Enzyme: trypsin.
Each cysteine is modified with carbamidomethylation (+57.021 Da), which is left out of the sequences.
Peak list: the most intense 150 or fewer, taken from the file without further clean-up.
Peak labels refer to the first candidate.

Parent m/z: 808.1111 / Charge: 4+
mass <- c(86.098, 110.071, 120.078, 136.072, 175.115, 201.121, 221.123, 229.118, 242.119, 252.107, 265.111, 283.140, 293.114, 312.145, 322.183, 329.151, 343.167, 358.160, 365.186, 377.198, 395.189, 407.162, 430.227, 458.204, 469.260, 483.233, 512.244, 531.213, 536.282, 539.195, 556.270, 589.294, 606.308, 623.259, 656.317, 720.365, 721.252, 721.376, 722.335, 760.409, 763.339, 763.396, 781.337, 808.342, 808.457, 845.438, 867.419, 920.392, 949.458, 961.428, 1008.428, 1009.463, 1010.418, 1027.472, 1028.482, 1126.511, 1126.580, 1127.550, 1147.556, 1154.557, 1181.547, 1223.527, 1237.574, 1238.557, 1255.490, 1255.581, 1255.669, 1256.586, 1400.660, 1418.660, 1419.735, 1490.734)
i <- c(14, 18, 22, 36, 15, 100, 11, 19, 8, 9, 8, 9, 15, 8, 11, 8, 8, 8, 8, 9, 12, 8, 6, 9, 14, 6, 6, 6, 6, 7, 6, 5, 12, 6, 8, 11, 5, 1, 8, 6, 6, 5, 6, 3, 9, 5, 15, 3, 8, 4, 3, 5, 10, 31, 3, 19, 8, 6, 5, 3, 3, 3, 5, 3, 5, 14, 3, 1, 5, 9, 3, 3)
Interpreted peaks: 175.115 = y1 +R; 322.183 = y2 +F; 469.260 = y3 +F; 606.308 = y4 +H; 720.365 = y5 +N; 867.419 = y6 +F; 343.167 = y7^3 +C; 1126.511 = y8 +V; 1255.581 = y9 +E; 1418.660 = y10 +Y; 556.270 = y12^3 +TF; 920.392 = y23^3; 229.118 = b2 +DL; 358.160 = b3 +E; 722.335 = b7; 1027.472 = b10 +M[+15.9949]AS; 1255.490 = b22^2; 589.294 = y4-NH3; 1010.418 = y7-NH3; 1237.574 = y9-H2O; 1238.557 = y9-NH3; 1400.660 = y10-H2O; 1009.463 = b10-H2O; 201.121 = a2; 252.107 = int(NH); 293.114 = int(YE); 86.098 = immonium L/I; 110.071 = immonium H; 120.078 = immonium F; 721.376 = y5 13C; 1028.482 = b10 13C; 1256.586 = y9 13C
Interpretation: DLELGGHM[+15.9949]ASYQSSATFYEVCFNHFFR
Estimated confidence: near certain
Molecular formula: C145H201N37O44S2
Monoisotopic mass: 3228.4070 Da
Error: +2.6 ppm
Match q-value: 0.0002